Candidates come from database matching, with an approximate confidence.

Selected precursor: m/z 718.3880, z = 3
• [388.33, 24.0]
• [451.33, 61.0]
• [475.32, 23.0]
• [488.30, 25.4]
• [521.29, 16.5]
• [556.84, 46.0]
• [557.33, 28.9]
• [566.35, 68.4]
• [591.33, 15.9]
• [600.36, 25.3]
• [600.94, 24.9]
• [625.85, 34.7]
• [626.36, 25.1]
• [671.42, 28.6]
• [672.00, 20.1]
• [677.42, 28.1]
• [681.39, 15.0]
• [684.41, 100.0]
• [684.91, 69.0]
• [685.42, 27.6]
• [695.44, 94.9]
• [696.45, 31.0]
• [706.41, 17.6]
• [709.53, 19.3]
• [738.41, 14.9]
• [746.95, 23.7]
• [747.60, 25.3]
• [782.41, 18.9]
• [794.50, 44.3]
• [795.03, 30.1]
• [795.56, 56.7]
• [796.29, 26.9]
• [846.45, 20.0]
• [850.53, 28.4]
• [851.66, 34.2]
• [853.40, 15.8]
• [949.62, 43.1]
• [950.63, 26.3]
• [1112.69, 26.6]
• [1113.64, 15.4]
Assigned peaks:
ion	m/z
y(1) +K(+304.21)	451.33
y(2) +D	566.35
y(3) +E	695.44
y(4) +V	794.50
y(6)^2 +SC(+57.02)	521.29
b(5)	850.53
b(6) +V	949.62
b(6)^2	475.32
b(7) +Y	1112.69
b(7)^2	556.84
b(8)^2 +S	600.36
y(3)-H2O	677.42
b(8)-H2O^2	591.33
b(9)-H2O^2	671.42
y(3) isotope	696.45
b(6) isotope	950.63
b(7) isotope	1113.64
Candidate peptides:
1. (+304.21)-IEFGVVYSC(+57.02)VEDK(+304.21) [0.99]
Modifications: a TMTpro tag on the N-terminus, carbamidomethylation on C9 and a TMTpro tag on K13 | Formula: C85[13C]14H155N17[15N]4O29S | Monoisotopic mass: 2152.1371 Da | Intensity explained: 47% | Cleavages seen: 8 of 12 | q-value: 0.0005 | Observed mass: 2152.142 Da | Stretches of unproven order: I1-V5

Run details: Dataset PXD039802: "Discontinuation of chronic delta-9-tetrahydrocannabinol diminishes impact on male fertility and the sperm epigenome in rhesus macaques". The specimen is from Macaca mulatta. Protein digestion was performed with trypsin. MS used: Orbitrap Fusion. Expect fragment mass errors of up to 0.5 m/z.